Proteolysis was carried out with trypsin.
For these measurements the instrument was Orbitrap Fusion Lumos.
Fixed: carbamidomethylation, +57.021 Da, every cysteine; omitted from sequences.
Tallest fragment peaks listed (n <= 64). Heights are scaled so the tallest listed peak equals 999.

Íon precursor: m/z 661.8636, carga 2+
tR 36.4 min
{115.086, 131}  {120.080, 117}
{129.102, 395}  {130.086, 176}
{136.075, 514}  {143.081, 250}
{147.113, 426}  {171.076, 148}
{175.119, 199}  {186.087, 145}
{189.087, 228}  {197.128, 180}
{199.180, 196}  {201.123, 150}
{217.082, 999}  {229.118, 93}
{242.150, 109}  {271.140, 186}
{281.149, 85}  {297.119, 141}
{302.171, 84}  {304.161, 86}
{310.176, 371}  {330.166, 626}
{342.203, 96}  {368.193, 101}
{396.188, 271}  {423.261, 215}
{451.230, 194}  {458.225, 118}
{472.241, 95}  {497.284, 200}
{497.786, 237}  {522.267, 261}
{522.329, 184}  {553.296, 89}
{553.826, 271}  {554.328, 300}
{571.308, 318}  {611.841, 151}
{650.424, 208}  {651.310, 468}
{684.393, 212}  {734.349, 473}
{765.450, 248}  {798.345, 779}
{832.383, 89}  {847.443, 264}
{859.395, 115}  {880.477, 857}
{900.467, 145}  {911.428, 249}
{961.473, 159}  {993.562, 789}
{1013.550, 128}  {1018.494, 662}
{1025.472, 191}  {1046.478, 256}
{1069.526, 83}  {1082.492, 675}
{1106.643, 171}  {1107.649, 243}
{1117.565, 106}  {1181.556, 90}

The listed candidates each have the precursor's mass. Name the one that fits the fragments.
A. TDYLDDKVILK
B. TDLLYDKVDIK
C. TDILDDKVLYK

C fits best. Ion types: b and y; matched: 4 for A, 8 for B and 15 for C.

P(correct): 0.99
Assignments: 147.113 -> y1, 310.176 -> y2, 423.261 -> y3, 522.329 -> y4, 650.424 -> y5, 765.450 -> y6, 880.477 -> y7, 993.562 -> y8, 497.284 -> y8^2+, 1106.643 -> y9, 553.826 -> y9^2+, 217.082 -> b2, 330.166 -> b3, 900.467 -> b8, 1013.550 -> b9, 129.102 -> y1-H2O, 130.086 -> y1-NH3, 189.087 -> a2, 302.171 -> a3, 201.123 -> int. DI-CO, 229.118 -> int. DI, 342.203 -> int. DIL, 458.225 -> int. DDKV, 472.241 -> int. LDDK, 136.075 -> Y immonium, 497.786 -> y8^2+ isotope, 554.328 -> y9^2+ isotope
Likely co-fragmented peptide: AAVGNIM[+15.9949]EAFER (2+), giving 143.081 -> b2, 175.119 -> y1, 242.150 -> b3, 304.161 -> y2, 451.230 -> y3, 522.267 -> y4, 651.310 -> y5, 798.345 -> y6, 911.428 -> y7, 1025.472 -> y8, 1082.492 -> y9, 1181.556 -> y10